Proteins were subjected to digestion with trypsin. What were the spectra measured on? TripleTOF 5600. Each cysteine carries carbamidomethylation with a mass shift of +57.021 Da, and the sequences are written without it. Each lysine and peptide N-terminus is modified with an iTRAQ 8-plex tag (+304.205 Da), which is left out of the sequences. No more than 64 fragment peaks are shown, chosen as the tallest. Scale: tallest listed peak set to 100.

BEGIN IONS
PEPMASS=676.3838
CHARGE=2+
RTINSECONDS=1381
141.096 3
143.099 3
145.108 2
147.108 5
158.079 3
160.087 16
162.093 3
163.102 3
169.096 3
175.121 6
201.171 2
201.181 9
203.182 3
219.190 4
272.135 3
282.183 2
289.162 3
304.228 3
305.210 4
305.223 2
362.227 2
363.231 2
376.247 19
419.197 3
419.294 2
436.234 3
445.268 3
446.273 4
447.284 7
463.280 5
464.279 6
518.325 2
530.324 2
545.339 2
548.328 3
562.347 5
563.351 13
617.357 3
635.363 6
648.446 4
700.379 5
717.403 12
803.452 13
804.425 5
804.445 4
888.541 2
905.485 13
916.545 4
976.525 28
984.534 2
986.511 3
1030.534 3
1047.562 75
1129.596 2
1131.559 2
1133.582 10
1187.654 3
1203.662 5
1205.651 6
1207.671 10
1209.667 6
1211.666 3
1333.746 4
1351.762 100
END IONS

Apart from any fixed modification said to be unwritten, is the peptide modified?
No, nothing to report.

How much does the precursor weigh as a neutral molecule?
It is 1350.753 Da, since (m/z − 1.00728) × 2 gives that value.

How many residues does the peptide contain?
The peptide has 10 residues.

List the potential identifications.
AATSPALFNR, almost certain, 99%

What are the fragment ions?
1351.76: prec+; 976.53: y9+; 376.25: b1+; 905.49: y8+; 803.45: b6+; 717.40: y6+; 447.28: b2+; 175.12: y1+; 635.36: b4+; 700.38: y6-NH3+; 804.45: y7+; 916.55: b7+; 272.14: y2-NH3+; 548.33: b3+; 419.20: y3-NH3+; 436.23: y3+; 617.36: b4-H2O+; 289.16: y2+; 282.18: internal PAL; 530.32: b3-H2O+; 419.29: a2+; 888.54: a7+